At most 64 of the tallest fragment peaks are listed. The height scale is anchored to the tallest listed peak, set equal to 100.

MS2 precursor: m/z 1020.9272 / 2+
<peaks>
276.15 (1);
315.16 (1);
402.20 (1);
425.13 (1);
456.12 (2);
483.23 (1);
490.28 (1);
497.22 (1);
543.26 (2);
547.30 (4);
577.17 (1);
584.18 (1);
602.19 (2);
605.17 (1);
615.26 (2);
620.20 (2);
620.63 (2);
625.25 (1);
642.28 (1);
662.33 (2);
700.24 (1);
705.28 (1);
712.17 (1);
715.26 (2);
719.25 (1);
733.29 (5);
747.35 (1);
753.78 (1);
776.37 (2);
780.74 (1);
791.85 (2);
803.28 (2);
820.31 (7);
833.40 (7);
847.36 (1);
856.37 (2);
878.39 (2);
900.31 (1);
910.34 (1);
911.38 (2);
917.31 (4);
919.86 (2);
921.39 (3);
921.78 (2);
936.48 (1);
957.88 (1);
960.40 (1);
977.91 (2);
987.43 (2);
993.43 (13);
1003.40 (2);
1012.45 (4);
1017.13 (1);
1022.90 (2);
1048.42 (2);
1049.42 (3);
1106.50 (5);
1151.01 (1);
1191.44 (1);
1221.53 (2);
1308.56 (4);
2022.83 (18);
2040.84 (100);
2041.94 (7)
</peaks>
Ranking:
#1 SNEEC[+57.0215]LSDLC[+57.0215]GNDGTLEK (near certain)
Mods: carbamidomethylation on C5 and carbamidomethylation on C10
Molecular formula: C79H129N23O36S2
Intensity explained: 66%
Measured neutral mass: 2039.840 Da
Residues the ladder does not order: S1-C5, T15-L16, E17-K18
Peaks accounted for:
- p, 2040.84
- y9, 993.43
- b7, 820.31
- y8, 833.40
- b6, 733.29
- y10, 1106.50
- y5, 547.30
- y12, 1308.56
- b8-18, 917.31
- y6, 662.33
- b9, 1048.42
- b7-17, 803.28
- y7, 776.37
- b5, 620.20
- y11, 1221.53
- y16-18^2, 911.38
- b5-18, 602.19
- b6-18, 715.26
- y4, 490.28
- y2, 276.15
- y9^2, 497.22
- y15-17^2, 847.36
- a6, 705.28
- b10-17, 1191.44

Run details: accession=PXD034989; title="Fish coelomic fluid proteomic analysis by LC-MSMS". Peptides were produced with trypsin as the protease. Acquired on timsTOF Pro.